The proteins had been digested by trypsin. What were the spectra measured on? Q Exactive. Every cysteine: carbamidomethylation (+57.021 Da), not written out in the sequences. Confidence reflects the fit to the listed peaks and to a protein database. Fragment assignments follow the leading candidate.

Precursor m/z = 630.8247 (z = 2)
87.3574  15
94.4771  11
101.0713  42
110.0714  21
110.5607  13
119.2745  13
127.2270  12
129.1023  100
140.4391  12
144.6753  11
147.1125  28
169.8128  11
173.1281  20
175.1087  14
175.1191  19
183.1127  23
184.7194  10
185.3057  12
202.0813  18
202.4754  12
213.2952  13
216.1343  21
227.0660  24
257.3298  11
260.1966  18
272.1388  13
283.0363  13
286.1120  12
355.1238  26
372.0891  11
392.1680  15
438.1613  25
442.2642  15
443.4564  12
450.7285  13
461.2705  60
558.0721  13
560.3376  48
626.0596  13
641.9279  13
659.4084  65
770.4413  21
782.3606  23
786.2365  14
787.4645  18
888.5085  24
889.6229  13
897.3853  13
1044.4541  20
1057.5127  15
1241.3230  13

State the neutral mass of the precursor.
1259.635 Da, which is the difference m/z − 1.00728 multiplied by 2.

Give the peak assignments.
y1 +K 147.1125 | y2 +L 260.1966 | y4 +SN 461.2705 | y5 +V 560.3376 | y6 +V 659.4084 | y7 +Q 787.4645 | y8 +T 888.5085 | y1-H2O 129.1023 | y7-NH3 770.4413 | b2-H2O 227.0660 | b3-H2O 355.1238 | b7-H2O 782.3606 | imm Q 101.0713

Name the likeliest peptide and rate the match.
EDQTQVVSNLK
Probability correct: 99%

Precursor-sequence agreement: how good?
The theoretical m/z is 630.8251, which gives an error of -0.7 ppm.

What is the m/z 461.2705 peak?
The peak at m/z 461.2705 is assigned to y4, which represents the last 4 residues (SNLK), charge 1+.

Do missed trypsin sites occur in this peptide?
No missed sites.